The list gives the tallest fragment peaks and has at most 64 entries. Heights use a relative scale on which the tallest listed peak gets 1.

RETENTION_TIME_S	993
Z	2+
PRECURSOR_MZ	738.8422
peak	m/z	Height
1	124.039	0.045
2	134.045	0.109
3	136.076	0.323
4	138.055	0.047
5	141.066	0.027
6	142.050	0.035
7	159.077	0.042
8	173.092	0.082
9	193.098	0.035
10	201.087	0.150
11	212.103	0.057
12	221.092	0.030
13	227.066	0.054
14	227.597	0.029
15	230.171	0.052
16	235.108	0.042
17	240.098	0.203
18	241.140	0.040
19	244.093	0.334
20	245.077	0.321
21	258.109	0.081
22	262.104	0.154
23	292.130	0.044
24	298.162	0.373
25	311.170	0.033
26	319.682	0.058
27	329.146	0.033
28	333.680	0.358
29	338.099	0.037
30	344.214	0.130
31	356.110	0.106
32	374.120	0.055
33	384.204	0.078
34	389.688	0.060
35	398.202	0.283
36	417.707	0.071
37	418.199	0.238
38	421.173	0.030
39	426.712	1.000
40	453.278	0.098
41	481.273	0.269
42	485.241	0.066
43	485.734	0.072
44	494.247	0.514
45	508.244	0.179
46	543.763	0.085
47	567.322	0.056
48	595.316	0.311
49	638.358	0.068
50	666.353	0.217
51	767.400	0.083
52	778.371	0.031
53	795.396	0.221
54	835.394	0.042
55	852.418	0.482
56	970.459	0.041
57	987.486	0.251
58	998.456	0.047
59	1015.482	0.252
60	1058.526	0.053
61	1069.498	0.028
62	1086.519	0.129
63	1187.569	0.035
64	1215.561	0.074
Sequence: [TMT6plex]-NHNAEGYAEQD
Posterior probability: 99%
Also possible: -
Modified residues: a TMT 6/10/11-plex tag on the N-terminus
Theoretical neutral mass: 1475.6480 Da
Mass error: +14.8 ppm
Bonds covered: 10 of 10
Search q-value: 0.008
Source protein: Sucrase-isomaltase, intestinal (Sis, F8VQM5)
Residues: 651-661
Residues the ladder does not order: none
Peak assignments:
134.05: y1
136.08: imm(Y)
173.09: int(AE-CO)
193.10: int(GY-CO)
201.09: int(AE)
221.09: int(GY)
230.17: tag ion
235.11: int(YA)
240.10: int(EQ-H2O)
244.09: y2-H2O
245.08: y2-NH3
258.11: int(EQ)
262.10: y2
292.13: int(GYA)
329.15: int(AEQ)
344.21: b1
374.12: y3-NH3
389.69: b5-NH3++
398.20: b5++
417.71: b6-H2O++
418.20: b6-NH3++
421.17: int(AEGY)
426.71: b6++
453.28: a2
481.27: b2
508.24: b7++
543.76: b8++
567.32: a3
595.32: b3
638.36: a4
666.35: b4
767.40: a5
778.37: b5-NH3
795.40: b5
835.39: b6-NH3
852.42: b6
987.49: a7
998.46: b7-NH3
1015.48: b7
1058.53: a8
1069.50: b8-NH3
1086.52: b8
1187.57: a9
1215.56: b9

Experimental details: The sample was sourced from Mus musculus. Recorded for this sample: strain: C57BL/6N; material: small intestine; extract: glycopeptide enriched (ZIC-HILIC); sex: 5 male and 5 female mice plus pooled reference in one TMT set. Digestion of the proteins employed trypsin. The mass spectrometer used was Orbitrap Exploris 240, with HCD as the fragmentation method.